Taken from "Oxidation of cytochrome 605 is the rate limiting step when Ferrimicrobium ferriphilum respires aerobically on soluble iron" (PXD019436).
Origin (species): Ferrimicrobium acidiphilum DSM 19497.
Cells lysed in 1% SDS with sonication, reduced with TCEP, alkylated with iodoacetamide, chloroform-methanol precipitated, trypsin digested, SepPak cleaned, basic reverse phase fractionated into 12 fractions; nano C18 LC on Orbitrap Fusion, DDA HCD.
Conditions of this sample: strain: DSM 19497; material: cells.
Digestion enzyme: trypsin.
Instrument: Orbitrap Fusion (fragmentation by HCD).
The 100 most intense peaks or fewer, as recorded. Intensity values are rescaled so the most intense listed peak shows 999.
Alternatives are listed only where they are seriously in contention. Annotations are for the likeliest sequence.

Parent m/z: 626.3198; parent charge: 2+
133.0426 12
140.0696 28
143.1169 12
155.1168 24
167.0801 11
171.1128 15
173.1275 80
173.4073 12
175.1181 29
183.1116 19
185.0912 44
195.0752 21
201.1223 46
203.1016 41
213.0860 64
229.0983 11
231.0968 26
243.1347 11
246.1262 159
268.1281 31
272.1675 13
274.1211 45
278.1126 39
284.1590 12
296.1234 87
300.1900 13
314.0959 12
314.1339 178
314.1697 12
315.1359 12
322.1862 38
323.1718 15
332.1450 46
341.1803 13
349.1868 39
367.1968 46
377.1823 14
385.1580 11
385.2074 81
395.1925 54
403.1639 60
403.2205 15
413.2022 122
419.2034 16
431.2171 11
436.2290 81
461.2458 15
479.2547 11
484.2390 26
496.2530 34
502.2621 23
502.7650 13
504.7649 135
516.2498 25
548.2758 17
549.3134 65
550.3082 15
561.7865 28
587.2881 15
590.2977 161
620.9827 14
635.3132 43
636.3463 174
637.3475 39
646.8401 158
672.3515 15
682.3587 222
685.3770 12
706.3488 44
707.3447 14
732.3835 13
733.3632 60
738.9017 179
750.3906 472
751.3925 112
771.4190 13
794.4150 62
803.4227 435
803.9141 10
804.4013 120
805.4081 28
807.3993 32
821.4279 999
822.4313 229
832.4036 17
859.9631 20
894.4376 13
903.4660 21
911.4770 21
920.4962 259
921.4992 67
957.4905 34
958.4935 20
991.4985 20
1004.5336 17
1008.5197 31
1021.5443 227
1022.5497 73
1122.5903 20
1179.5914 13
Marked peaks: [(175.1181, "y1 +R"), (322.1862, "y2 +F"), (436.2290, "y3 +N"), (549.3134, "y4 +L"), (636.3463, "y5 +S"), (750.3906, "y6 +N"), (821.4279, "y7 +A"), (920.4962, "y8 +V"), (1021.5443, "y9 +T"), (1122.5903, "y10 +T"), (231.0968, "b2 +ET"), (332.1450, "b3 +T"), (431.2171, "b4 +V"), (419.2034, "y3-NH3"), (732.3835, "y6-H2O"), (733.3632, "y6-NH3"), (803.4227, "y7-H2O"), (804.4013, "y7-NH3"), (903.4660, "y8-NH3"), (213.0860, "b2-H2O"), (314.1339, "b3-H2O"), (413.2022, "b4-H2O"), (484.2390, "b5-H2O"), (203.1016, "a2"), (403.2205, "a4"), (143.1169, "internal VA-CO"), (171.1128, "internal VA"), (173.1275, "internal TV-CO"), (183.1116, "internal TV-H2O"), (201.1223, "internal TV"), (315.1359, "b3-H2O iso1"), (637.3475, "y5 iso1"), (751.3925, "y6 iso1"), (805.4081, "y7-NH3 iso1"), (822.4313, "y7 iso1"), (921.4992, "y8 iso1"), (1022.5497, "y9 iso1")]
Match: ETTVANSLNFR
ID confidence: 99%
Alternatives: none
Modified residues: none | Molecular formula: C53H86N16O19 | Calculated mass: 1250.6255 Da | Matched intensity: 64% | Bonds covered: 10 of 10 | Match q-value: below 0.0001 | From protein: D-3-phosphoglycerate dehydrogenase (serA, A0A0D8FW32) | Protein positions: 398-408 | Observed mass: 1250.625 Da | Order not shown by the fragments: none
Probable co-eluting peptide: TIKVDDVANLTASSASQR, 3+, precursor 626.00. Ions: y4 461.2458, y5 548.2758, y6 635.3132, b6 672.3515, y7 706.3488, b7 771.4190, y8 807.3993